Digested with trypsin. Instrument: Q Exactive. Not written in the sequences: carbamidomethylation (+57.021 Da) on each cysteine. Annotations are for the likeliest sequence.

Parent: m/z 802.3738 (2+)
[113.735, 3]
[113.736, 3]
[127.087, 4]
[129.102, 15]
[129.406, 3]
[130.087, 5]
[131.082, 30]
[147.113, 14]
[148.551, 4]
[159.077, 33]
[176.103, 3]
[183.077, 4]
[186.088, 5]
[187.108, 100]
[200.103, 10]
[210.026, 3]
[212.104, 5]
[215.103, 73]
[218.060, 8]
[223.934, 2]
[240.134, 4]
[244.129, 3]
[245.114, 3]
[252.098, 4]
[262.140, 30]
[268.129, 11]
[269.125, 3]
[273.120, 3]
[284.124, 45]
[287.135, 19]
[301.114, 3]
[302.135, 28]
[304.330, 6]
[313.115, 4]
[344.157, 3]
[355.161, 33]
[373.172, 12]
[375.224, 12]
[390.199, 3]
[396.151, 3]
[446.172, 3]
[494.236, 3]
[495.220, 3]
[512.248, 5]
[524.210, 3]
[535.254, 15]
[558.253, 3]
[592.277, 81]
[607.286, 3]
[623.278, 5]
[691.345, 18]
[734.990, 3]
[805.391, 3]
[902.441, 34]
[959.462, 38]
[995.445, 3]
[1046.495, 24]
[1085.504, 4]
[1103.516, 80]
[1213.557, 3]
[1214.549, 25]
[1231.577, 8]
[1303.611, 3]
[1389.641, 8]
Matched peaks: 187.108 -> a2, 592.277 -> y5, 1103.516 -> y11, 215.103 -> b2, 284.124 -> b3-H2O, 959.462 -> y9, 902.441 -> y8, 159.077 -> int SA, 355.161 -> b4-H2O, 262.140 -> y2, 131.082 -> int SA-CO, 302.135 -> b3, 1214.549 -> y12-NH3, 1046.495 -> y10, 287.135 -> int SAQ, 691.345 -> y6, 129.102 -> y1-H2O, 535.254 -> y4, 147.113 -> y1, 375.224 -> y3, 373.172 -> b4, 200.103 -> int AQ, 218.060 -> int GC, 1389.641 -> y14, 1231.577 -> y12, 186.088 -> int QG, 130.087 -> y1-NH3, 212.104 -> int PN, 1085.504 -> y11-H2O, 805.391 -> y7, 344.157 -> int SAQG, 245.114 -> y2-NH3, 558.253 -> b6, 1213.557 -> y12-H2O, 607.286 -> y12-H2O++, 995.445 -> b11-NH3, 269.125 -> int GPN, 244.129 -> y2-H2O, 273.120 -> int QGS, 446.172 -> int GCID
Best match: DVSAQGSGPNVGCIDK (confidence 99%)
PTMs: only the fixed ones
Formula: C64H106N20O26S
Theoretical neutral mass: 1602.7308 Da
Precursor mass error: +1.4 ppm
Backbone bonds with an ion: 14 of 15
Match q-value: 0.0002
Stretches of unproven order: D1-V2